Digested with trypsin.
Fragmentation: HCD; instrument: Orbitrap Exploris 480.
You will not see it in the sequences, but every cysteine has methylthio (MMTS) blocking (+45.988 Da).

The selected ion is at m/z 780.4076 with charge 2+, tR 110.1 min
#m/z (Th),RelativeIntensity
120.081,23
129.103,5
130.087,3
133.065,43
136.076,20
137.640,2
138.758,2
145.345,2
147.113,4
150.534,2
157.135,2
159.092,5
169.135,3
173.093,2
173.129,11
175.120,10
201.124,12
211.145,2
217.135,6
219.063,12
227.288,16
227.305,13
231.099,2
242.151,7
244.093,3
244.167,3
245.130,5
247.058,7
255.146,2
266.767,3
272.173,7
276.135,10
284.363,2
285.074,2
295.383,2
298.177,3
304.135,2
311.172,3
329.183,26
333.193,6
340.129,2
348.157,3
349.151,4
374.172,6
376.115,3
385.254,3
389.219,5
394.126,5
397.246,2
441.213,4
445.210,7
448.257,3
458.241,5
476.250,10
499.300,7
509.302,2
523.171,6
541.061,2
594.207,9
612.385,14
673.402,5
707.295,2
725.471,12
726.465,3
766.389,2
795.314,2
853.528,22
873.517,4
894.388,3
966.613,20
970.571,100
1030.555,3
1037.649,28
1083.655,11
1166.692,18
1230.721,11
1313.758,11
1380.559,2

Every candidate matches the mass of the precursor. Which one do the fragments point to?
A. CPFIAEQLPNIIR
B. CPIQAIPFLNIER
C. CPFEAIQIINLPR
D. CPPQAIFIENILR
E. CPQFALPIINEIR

C fits best. The number of matched b and y ions is 9 for A, 3 for B, 16 for C, 4 for D and 3 for E.

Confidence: confident, 99%
Matched peaks: 120.081 is imm. F | 175.120 is y1+ | 219.063 is a2+ | 247.058 is b2+ | 255.146 is y2-NH3+ | 272.173 is y2+ | 348.157 is int. FEA | 374.172 is int. PFE | 376.115 is b3-H2O+ | 385.254 is y3+ | 394.126 is b3+ | 445.210 is int. PFEA | 499.300 is y4+ | 523.171 is b4+ | 594.207 is b5+ | 612.385 is y5+ | 707.295 is b6+ | 725.471 is y6+ | 853.528 is y7+ | 966.613 is y8+ | 1037.649 is y9+ | 1166.692 is y10+ | 1313.758 is y11+